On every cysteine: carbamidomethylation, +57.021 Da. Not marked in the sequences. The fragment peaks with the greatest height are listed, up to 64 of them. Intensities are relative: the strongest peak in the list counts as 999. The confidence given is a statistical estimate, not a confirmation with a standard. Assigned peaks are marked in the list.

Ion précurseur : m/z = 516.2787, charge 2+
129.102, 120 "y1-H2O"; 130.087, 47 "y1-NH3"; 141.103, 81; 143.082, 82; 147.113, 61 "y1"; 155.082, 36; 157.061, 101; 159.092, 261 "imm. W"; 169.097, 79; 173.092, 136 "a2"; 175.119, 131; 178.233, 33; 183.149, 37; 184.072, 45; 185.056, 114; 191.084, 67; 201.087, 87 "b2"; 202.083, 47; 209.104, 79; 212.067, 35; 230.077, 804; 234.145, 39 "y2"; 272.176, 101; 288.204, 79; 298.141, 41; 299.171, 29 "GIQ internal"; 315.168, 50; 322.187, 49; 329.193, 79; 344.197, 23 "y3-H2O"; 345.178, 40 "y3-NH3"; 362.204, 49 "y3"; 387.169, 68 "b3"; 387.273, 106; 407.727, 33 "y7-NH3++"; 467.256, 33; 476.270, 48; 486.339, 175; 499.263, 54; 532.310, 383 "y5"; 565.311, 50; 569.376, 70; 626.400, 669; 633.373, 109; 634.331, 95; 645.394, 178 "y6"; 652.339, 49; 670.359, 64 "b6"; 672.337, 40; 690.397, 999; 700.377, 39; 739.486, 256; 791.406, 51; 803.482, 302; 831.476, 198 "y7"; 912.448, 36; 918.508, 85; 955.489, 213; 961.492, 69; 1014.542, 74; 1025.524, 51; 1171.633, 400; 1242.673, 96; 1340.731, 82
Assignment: AEWIGIQSK
Estimated confidence: confident, 99%
Modified residues: none
Chemical formula: C47H74N12O14
Bonds covered: 6 of 8
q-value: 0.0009
Measured neutral mass: 1030.543 Da

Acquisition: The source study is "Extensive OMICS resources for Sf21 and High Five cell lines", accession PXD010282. The study covers Spodoptera frugiperda and Trichoplusia ni. Experimental condition: strain: High Five; material: cells; extract: tryptic peptides, high pH reversed-phase prefractionated; method: MaxQuant Andromeda peak list, HCD FTMS. The peptides result from digestion with trypsin. Fragment m/z values are singly charged equivalents where a charge could be assigned, and as recorded otherwise.